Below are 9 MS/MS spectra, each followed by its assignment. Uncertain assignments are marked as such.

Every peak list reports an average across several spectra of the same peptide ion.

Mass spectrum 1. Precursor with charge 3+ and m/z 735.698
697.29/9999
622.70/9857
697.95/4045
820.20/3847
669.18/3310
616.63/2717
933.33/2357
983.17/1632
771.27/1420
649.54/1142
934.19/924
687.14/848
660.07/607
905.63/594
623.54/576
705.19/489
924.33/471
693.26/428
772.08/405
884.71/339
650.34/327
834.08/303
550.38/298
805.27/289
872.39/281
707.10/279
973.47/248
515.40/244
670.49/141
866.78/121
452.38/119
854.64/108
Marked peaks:
y(4)	515.40
y(14)++	820.20
y(16)-H3PO4++	884.71
b(5)-NH3	550.38
y(16)+++ or y(17)-H3PO4+++	622.70
y(13)++ or y(14)-H3PO4++	771.27
y(16)++ or y(17)-H3PO4++	933.33
Peptide matches: {"EIPNIPKDDIS(ph)SDADVIKR": "55%", "EIPNIPKDDISS(ph)DADVIKR": "35%"}

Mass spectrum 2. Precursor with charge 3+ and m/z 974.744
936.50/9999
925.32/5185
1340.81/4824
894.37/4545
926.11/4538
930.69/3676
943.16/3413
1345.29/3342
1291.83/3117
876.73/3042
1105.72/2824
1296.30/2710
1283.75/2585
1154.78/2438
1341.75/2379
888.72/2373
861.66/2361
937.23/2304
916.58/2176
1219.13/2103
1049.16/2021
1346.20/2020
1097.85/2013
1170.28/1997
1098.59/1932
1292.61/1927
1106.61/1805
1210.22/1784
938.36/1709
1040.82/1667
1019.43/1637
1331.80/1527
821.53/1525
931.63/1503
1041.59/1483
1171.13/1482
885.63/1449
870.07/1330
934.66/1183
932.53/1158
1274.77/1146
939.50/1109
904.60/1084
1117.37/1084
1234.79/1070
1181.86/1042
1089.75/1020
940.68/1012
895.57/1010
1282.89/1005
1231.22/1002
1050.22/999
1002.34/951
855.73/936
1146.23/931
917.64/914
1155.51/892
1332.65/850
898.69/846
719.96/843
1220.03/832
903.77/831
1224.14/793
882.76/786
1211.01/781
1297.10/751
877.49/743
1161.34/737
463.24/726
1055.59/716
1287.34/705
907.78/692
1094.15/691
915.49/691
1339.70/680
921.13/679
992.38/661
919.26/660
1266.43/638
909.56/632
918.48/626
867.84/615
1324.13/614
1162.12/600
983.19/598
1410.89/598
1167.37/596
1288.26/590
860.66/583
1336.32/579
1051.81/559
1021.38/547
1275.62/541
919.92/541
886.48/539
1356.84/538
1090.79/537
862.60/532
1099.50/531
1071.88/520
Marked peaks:
y(4)	463.24
y(9)	1117.37
y(14)++	870.07
y(15)++	934.66
y(17)++	1040.82
y(18)++	1097.85
y(19)++	1154.78
y(20)++	1219.13
y(21)++	1283.75
y(22)++	1340.81
b(9)	1055.59
b(15)++	903.77
b(22)++	1345.29
y(9)-H3PO4	1019.43
y(12)-H3PO4++	719.96
y(15)-H3PO4++	885.63
y(18)-H3PO4++	1049.16
y(19)-H3PO4++	1105.72
y(20)-H3PO4++	1170.28
y(21)-H3PO4++	1234.79
y(22)-H3PO4++	1291.83
b(20)-H3PO4++	1181.86
b(22)-H3PO4++	1296.30
b(23)-H3PO4++	1339.70
y(22)+++ or b(15)-H2O++	894.37
Peptide matches: {"IENEELNNVESDKYKS(ph)ENEDNDSK": "85%", "IENEELNNVES(ph)DKYKSENEDNDSK": "10%"}

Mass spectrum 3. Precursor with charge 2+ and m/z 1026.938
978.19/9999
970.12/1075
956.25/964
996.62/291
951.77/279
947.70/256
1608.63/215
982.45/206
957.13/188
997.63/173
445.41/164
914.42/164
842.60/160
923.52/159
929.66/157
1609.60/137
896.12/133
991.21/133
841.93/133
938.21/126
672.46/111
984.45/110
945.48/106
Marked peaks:
y(4)	445.41
b(14)	1608.63
y(9)-H3PO4	996.62
precursor-H3PO4++	978.19
b(14) 13C	1609.60
Peptide matches: {"C(pyrocam)EPNEGSTTPS(ph)RNDGIKK": "30%", "C(pyrocam)EPNEGSTT(ph)PSRNDGIKK": "20%", "C(pyrocam)EPNEGS(ph)TTPSRNDGIKK": "20%", "C(pyrocam)EPNEGST(ph)TPSRNDGIKK": "15%"}

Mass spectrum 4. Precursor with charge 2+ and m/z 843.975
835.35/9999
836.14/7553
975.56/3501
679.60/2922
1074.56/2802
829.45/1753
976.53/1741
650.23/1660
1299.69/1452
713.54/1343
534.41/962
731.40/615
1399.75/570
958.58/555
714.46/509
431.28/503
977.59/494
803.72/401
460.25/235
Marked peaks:
y(5)	650.23
y(8)	975.56
y(9)	1074.56
b(11)	1299.69
y(4)-NH3	534.41
y(7)-NH3	829.45
y(8)-NH3	958.58
precursor-H2O++	835.35
y(8) 13C	976.53
Peptide matches: {"(ac)-TVEKIVEVPVYVNR": "80%", "TVEK(ac)IVEVPVYVNR": "10%"}

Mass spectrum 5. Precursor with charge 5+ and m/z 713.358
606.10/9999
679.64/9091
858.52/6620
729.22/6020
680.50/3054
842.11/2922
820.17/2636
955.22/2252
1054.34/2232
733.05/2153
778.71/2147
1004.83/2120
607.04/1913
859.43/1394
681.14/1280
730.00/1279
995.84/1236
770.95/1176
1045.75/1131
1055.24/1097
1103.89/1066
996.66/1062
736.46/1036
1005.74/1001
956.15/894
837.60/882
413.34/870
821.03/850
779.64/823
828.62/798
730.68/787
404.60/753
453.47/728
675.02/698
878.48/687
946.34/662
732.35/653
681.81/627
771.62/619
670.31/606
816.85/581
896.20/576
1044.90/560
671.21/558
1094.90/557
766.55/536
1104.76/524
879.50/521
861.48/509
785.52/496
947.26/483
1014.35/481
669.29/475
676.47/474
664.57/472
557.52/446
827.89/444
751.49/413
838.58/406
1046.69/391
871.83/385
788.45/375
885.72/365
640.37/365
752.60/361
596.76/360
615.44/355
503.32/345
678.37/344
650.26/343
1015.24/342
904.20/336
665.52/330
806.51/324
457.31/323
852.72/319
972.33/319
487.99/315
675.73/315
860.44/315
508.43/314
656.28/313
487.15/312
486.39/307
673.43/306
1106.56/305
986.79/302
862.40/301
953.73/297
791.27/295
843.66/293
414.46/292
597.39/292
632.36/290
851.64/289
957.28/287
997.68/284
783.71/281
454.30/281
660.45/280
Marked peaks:
y(3)	413.34
y(10)++	606.10
y(11)++	679.64
y(12)++	729.22
y(13)++	778.71
y(20)+++	770.95
y(22)+++	858.52
b(5)	503.32
b(6)	650.26
b(8)	878.48
b(10)	1106.56
b(17)++	955.22
b(18)++	1004.83
b(19)++	1054.34
b(20)++	1103.89
y(3) 13C	414.46
Peptide matches: {"SLTNSFNNLDFDPSKLDVVVFPVSVHYDHTR": "99%"}

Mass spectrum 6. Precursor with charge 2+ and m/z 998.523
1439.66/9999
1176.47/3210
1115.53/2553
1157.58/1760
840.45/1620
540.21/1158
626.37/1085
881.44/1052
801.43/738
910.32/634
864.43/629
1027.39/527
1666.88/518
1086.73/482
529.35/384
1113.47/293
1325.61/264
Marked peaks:
y(9)	1115.53
y(12)	1439.66
y(14)	1666.88
b(8)	881.44
b(10)	1157.58
y(11)-NH3	1325.61
b(5)-NH3	540.21
b(8)-NH3	864.43
b(9)-NH3	1027.39
a(5)	529.35
a(6)	626.37
Peptide matches: {"SLENLPNLYITLSNNYK": "90%"}

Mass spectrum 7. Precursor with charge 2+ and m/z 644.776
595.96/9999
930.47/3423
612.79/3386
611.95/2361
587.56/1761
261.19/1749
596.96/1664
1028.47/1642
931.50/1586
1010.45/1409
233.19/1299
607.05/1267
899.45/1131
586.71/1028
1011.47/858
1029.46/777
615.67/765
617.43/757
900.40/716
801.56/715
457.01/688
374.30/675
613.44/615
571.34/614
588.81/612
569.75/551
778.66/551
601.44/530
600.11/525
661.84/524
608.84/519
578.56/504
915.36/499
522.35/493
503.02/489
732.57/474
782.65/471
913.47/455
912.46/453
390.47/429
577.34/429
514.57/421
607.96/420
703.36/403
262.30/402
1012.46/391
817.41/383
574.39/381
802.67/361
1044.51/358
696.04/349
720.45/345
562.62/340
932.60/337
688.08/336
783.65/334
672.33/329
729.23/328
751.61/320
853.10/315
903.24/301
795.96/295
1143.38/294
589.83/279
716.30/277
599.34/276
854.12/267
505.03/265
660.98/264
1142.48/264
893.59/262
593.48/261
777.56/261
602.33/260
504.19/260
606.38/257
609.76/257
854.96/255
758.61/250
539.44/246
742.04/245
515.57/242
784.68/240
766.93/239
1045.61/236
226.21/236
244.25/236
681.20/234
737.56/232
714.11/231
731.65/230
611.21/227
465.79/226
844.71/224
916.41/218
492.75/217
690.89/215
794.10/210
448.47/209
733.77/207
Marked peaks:
y(3)	374.30
y(5)	617.43
y(7)	899.45
b(5)	672.33
b(7)	915.36
b(9)	1142.48
y(5)-H2O	599.34
b(5)-H3PO4	574.39
b(7)-H3PO4	817.41
b(9)-H3PO4	1044.51
a(2)	233.19
y(2) or b(2)	261.19
y(8)-H3PO4 or b(8)-H3PO4	930.47
b(8)-H2O or y(8)-H2O	1010.45
y(8) or b(8)	1028.47
precursor-H3PO4++	595.96
y(7) 13C	900.40
b(7) 13C	916.41
b(9)-H3PO4 13C	1045.61
Peptide matches: {"FLES(ph)DNEINK": "99%"}

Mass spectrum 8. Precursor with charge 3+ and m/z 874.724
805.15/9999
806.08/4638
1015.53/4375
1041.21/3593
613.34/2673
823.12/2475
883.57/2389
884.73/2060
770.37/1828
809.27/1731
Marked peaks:
y(5)	613.34
y(14)++	805.15
Peptide matches: {"NSNNLKDLDS(ph)NSDKDGIVSESYK": "15%", "NSNNLKDLDSNS(ph)DKDGIVSESYK": "15%", "NS(ph)NNLKDLDSNSDKDGIVSESYK": "10%", "NSNNLKDLDSNSDKDGIVS(ph)ESYK": "5%"}

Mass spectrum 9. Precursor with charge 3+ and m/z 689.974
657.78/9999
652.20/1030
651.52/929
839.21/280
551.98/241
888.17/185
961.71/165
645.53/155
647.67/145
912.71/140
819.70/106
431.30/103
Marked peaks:
b(15)-H3PO4++	839.21
precursor-H3PO4+++	657.78
Peptide matches: {"RVSEGKNDSC(cam)SS(ph)HIHFK": "25%", "RVS(ph)EGKNDSC(cam)SSHIHFK": "25%", "RVSEGKNDSC(cam)S(ph)SHIHFK": "20%", "RVSEGKNDS(ph)C(cam)SSHIHFK": "20%"}

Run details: The sample originates from Plasmodium falciparum. Fragmentation technique: CID. Low-resolution MS/MS; allow 0.5 m/z on fragment masses.